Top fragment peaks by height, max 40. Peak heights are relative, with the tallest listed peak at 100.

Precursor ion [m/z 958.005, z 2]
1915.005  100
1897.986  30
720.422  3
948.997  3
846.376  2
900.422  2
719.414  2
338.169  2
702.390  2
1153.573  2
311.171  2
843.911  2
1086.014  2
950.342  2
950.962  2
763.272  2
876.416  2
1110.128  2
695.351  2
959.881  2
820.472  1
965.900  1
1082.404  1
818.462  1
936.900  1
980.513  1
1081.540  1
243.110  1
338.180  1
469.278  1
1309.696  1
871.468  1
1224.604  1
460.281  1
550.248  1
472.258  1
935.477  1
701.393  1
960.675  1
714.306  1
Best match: QNILHLTDYPGFEVIR
Confidence: probable, 90%
Mods: none; Theoretical neutral mass: 1913.9999 Da; Protein match: UDP-glucuronate decarboxylase (Amuc_1726, B2UMI8); Protein positions: 41-56; Taxon: Akkermansia muciniphila
Interpreted peaks:
- 980.513: y8
- 1309.696: y11
- 243.110: b2
- 469.278: b4
- 719.414: b6
- 820.472: b7
- 935.477: b8
- 338.180: b3-18
- 702.390: b6-17
- 1081.540: b9-17
- 948.997: parent-18^2+
- 1915.005: parent

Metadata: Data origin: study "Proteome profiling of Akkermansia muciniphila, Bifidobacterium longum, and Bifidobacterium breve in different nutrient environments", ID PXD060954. Species: Akkermansia muciniphila ATCC BAA-835. Sample details: strain: ATCC BAA-835; treatment: monoculture; medium: BHI base medium; material: cell pellet; time: 24 h. Protease: trypsin. Measured on timsTOF Pro.